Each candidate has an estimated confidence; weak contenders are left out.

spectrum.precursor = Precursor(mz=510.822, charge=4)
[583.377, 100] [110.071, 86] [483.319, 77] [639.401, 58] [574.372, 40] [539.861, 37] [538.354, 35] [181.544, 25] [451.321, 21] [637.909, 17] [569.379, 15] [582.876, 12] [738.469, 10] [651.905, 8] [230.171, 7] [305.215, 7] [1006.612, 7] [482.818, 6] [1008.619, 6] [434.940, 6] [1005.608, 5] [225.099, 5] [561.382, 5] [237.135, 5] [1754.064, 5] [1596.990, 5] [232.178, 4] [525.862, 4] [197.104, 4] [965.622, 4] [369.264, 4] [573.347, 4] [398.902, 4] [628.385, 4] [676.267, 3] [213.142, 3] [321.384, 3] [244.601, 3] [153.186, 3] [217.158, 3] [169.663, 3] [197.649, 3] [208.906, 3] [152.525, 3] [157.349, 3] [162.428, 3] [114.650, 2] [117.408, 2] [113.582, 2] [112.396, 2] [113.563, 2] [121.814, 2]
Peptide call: [TMTpro]-K[TMTpro]IDLSHVTSK[TMTpro] (confident, 99%)
Formula: C73[13C]21H161N17[15N]6O25 | Monoisotopic mass: 2039.2561 Da | Share of listed intensity explained: 73% | Bond coverage: 8 of 9 | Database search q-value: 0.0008 | Source protein: Microtubule-associated protein 2 (Map2, P20357) | Position in protein: 1699-1708 | Organism: Mus musculus | Neutral mass: 2039.259 Da
Peak assignments:
451.321	y1
538.354	y2
639.401	y3
738.469	y4
369.264	b1^2
965.622	b3
483.319	b3^2
539.861	b4^2
583.377	b5^2
651.905	b6^2
434.940	b6^3
574.372	b5-H2O^2
197.104	int SH-CO
225.099	int SH
237.135	int HV
110.071	imm. H
305.215	tag ion

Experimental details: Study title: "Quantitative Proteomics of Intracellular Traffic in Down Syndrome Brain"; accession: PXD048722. The biological source of the sample is Mus musculus. Conditions of this sample: strain: Ts65Dn x B6C3F1 offspring; material: cerebral cortex synaptic fraction; extract: Triton-insoluble synaptic fraction. The proteins underwent trypsin digestion. The instrument was Orbitrap Fusion.